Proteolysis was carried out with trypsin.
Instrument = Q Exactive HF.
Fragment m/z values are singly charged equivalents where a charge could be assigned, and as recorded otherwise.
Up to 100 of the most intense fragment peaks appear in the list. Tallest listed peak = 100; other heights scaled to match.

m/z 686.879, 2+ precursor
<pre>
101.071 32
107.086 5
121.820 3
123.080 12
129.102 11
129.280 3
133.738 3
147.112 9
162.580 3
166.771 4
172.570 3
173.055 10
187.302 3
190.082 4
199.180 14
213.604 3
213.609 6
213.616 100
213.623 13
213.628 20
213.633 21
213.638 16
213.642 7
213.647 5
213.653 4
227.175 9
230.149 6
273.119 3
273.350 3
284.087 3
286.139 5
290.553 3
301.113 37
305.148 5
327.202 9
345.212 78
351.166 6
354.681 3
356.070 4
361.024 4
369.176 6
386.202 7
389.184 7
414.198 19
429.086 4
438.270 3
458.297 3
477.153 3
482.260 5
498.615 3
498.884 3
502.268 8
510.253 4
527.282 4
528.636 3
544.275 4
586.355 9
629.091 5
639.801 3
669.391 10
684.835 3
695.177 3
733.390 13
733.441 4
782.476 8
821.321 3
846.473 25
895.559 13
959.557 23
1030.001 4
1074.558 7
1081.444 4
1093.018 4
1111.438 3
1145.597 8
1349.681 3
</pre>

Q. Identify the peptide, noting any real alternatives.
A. GDQLLIM[Oxidation]AGIPTK
Assignment confidence: secure, 99%
Runners-up: none

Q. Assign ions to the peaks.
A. 147.112 (y1), 345.212 (y3), 458.297 (y4), 586.355 (y6), 733.390 (y7), 846.473 (y8), 959.557 (y9), 173.055 (b2), 301.113 (b3), 414.198 (b4), 527.282 (b5), 129.102 (y1-18), 230.149 (y2-18), 327.202 (y3-18), 669.391 (y7-64), 782.476 (y8-64), 895.559 (y9-64), 284.087 (b3-17), 510.253 (b5-17), 273.119 (a3), 386.202 (a4), 389.184 (int(IM[Oxidation]AG)), 101.071 (imm. Q)

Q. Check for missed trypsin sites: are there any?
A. Missed sites: 0.

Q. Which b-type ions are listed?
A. b2, b3, b4 and b5.

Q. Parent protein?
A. Pyruvate kinase 1 (pyk1, Q55863), residues 457 to 469.

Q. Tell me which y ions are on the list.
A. y1, y3, y4, y6, y7, y8 and y9.